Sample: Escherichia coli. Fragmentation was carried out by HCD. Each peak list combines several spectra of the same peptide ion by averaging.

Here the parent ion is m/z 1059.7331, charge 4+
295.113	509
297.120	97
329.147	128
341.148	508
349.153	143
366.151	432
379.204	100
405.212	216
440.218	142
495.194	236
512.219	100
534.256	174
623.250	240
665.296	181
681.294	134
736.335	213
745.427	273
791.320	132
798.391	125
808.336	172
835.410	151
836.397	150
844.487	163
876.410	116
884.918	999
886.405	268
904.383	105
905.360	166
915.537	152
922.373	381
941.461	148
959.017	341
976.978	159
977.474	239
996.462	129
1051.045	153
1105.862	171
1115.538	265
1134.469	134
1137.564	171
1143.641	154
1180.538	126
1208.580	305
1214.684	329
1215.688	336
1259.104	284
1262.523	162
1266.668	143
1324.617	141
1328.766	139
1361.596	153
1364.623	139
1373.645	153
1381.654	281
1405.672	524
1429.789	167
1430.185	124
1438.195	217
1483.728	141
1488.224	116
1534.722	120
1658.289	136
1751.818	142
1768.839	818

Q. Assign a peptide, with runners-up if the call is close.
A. {"MYAEQGGANPDQVLNMTWNYAIPHEPKSEEVAMESNGK": 0.99}

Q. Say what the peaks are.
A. b2 295.11, internal-AEQ 329.15, internal-PDQ 341.15, internal-NYA 349.15, b3 366.15, y4 405.21, internal-PDQV 440.22, b4 495.19, y5 534.26, b5 623.25, y6 665.30, y7 736.34, b8-NH3 791.32, b8 808.34, y8 835.41, y15++ 836.40, y16-NH3++ 876.41, y16++ 884.92, b9-H2O 904.38, b9-NH3 905.36, b9 922.37, y17++ 941.46, y18++ 976.98, y18++ isotope 977.47, y20++ 1115.54, b11 1134.47, y11 1180.54, y21++ 1208.58, y22++ 1259.10, b12 1262.52, y23++ 1324.62, b13 1361.60, y24++ 1381.65, y13 1405.67, y25++ 1438.20, y14 1534.72, y16-NH3 1751.82, y16 1768.84